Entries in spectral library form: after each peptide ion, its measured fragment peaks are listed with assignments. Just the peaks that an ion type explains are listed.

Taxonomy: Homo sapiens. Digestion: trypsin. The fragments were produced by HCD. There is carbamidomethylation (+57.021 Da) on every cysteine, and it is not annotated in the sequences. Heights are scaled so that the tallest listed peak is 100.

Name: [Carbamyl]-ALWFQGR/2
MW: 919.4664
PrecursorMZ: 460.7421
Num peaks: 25
101.071 2 immonium Q
112.087 3 immonium R-NH3
115.050 14 b1
120.081 15 immonium F
158.092 4 y1-NH3
159.092 86 immonium W
175.119 15 y1
200.139 4 a2
228.134 12 b2
232.141 10 y2
272.176 6 internal LW-CO
276.134 7 internal FQ
300.171 6 internal LW
306.160 5 internal WF-CO
334.155 3 internal WF
338.664 18 y5-NH3^2+
342.188 2 y3-H2O
343.172 5 y3-NH3
347.177 3 y5^2+
360.199 22 y3
490.241 4 y4-NH3
507.268 100 y4
676.318 5 y5-NH3
693.346 85 y5
806.431 15 y6
Conf.: 99%